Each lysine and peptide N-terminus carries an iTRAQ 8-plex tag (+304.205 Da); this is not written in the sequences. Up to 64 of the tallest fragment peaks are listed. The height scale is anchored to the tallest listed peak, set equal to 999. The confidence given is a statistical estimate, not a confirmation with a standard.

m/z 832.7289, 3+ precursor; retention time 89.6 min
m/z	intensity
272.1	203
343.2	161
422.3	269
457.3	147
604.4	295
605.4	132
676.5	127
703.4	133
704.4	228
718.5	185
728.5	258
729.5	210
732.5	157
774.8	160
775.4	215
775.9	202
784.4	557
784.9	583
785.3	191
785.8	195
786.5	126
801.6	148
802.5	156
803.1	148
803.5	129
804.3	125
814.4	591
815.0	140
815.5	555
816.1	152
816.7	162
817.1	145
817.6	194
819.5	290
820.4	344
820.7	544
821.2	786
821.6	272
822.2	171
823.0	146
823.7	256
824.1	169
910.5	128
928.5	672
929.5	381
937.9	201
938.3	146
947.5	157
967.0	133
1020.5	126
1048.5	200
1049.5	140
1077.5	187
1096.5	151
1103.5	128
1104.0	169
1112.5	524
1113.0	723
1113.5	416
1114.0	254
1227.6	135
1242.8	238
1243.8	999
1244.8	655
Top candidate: SSFSNTPN(deam)SGYTQSQFNAPR selected as M+1
Confidence: moderate, 65%
Lower-ranked matches: SSFSN(deam)TPN(deam)SGYTQSQFNAPR (very weak, 5%); SSFSNTPN(deam)SGYTQ(deam)SQFNAPR (very weak, 5%)
Fragment annotation (first sequence):
  272.1 y2
  343.2 y3
  457.3 y4
  604.4 y5
  605.4 y5 13C
  732.5 y6
  774.8 b12^2+
  784.9 y14^2+
  802.5 y7-17
  819.5 y7
  910.5 b6-18
  928.5 b6
  929.5 b6 13C
  947.5 y8
  1020.5 b16^2+
  1048.5 y9
  1049.5 y9 13C
  1113.0 b18^2+
  1227.6 b9

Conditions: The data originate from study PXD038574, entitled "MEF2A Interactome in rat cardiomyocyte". In terms of species, the sample is from Rattus norvegicus. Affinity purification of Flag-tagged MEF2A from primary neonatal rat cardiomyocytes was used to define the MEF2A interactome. Experimental condition: strain: Sprague Dawley; material: primary neonatal cardiomyocytes; treatment: anti-Flag immunoprecipitation; medium: DMEM/F12 with 10% fetal bovine serum; mixed conditions: 3 Flag-MEF2A transfected and 3 non-transfected control IPs. The sample was digested using trypsin. The mass spectrometer used was Orbitrap Fusion, with CID as the fragmentation method. Fragment m/z values are accurate only to about 0.5.